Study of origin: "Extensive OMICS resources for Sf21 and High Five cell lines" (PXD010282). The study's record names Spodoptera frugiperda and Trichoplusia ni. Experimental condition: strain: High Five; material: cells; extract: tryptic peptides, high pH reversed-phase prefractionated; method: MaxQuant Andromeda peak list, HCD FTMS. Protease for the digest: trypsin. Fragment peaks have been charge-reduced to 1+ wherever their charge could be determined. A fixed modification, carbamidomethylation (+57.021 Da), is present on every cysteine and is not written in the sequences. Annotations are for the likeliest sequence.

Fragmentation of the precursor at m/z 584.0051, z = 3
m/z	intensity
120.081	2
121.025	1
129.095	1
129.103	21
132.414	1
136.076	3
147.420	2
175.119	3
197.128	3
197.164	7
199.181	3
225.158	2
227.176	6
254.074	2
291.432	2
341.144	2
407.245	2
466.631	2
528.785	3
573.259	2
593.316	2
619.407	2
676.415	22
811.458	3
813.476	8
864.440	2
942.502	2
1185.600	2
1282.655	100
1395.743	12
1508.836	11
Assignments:
y1 +R	175.119
y6	676.415
y7 +H	813.476
y7(2+)	407.245
y9(2+) +NE	528.785
y10 +E	1185.600
y11 +P	1282.655
y12 +L	1395.743
y13 +L	1508.836
y14(2+) +L	811.458
b2-17	225.158
int(LL-28)	199.181
int(LL)	227.176
int(PEN)	341.144
immonium F	120.081
Potential peptides:
* KLLLPENEHGAFLIR | 99%
Mods: none
Precursor error: -0.2 ppm
Intensity explained: 77%
Precursor neutral mass: 1748.993 Da